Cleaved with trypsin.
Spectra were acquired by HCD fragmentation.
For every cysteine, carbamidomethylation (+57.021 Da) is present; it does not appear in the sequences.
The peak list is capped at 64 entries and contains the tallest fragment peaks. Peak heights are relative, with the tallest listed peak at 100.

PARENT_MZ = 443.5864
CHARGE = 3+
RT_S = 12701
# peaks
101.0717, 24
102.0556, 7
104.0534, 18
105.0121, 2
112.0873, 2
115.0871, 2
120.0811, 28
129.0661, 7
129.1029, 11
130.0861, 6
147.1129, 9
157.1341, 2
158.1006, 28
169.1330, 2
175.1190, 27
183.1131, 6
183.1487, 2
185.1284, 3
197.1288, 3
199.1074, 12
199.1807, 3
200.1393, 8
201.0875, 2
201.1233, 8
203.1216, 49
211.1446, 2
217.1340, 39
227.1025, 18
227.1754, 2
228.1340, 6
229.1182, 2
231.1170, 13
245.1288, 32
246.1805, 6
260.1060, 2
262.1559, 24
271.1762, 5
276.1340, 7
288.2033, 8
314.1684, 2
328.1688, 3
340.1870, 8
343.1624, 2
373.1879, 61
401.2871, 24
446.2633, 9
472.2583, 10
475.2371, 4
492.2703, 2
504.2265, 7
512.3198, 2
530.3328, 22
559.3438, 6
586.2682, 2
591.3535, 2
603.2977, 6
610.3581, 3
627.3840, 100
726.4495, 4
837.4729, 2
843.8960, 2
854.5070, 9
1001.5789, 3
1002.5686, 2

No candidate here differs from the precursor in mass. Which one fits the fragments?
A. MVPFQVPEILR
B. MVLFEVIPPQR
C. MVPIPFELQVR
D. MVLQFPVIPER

A fits best. For the b and y ions, the match counts are 12 for A, 3 for B, 4 for C and 3 for D.

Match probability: 0.99
Labelled peaks: 101.0717 immonium Q, 102.0556 immonium E, 104.0534 immonium M, 112.0873 immonium R-NH3, 120.0811 immonium F, 169.1330 internal VP-CO, 175.1190 y1+, 197.1288 internal VP, 199.1074 internal PE-CO, 199.1807 internal IL-CO, 200.1393 internal QV-CO, 203.1216 a2+, 217.1340 internal PF-CO, 227.1025 internal PE, 227.1754 internal IL, 228.1340 internal QV, 231.1170 b2+, 245.1288 internal PF, 271.1762 y2-NH3+, 276.1340 internal FQ, 288.2033 y2+, 328.1688 b3+, 340.1870 internal PEI, 373.1879 internal PFQ, 401.2871 y3+, 472.2583 internal VPFQ, 475.2371 b4+, 512.3198 y4-H2O+, 530.3328 y4+, 586.2682 b5-NH3+, 603.2977 b5+, 610.3581 y5-NH3+, 627.3840 y5+, 726.4495 y6+, 854.5070 y7+, 1001.5789 y8+